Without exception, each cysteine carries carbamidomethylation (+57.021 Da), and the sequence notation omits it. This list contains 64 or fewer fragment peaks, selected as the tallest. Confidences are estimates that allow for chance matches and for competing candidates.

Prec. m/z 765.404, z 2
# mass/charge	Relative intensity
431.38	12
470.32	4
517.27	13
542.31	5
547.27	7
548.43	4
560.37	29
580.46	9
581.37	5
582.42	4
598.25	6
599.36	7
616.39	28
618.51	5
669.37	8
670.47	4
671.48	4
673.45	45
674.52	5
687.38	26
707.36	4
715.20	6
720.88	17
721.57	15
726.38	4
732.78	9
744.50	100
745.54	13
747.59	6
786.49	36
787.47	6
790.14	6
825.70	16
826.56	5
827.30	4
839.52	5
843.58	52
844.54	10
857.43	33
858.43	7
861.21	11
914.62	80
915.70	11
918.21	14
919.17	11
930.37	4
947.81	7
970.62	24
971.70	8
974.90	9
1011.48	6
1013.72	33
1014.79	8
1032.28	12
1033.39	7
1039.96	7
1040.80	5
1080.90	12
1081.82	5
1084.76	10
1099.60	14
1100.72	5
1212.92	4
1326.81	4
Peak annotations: nothing assigned
Sequence: not identified
Precursor neutral mass: 1528.793 Da

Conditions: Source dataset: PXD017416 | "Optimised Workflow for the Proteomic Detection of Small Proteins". organism=Bacillus subtilis subsp. subtilis str. 168. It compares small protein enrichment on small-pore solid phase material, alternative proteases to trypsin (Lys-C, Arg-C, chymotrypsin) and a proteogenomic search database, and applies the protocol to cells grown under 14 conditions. Sample conditions: strain: 168 trp+; material: cells (intracellular proteins); extract: Lys-C digest; method: LTQ Orbitrap Elite, CID. Proteins were cut into peptides with trypsin. Acquired with CID fragmentation. Fragment m/z values are accurate only to about 0.5.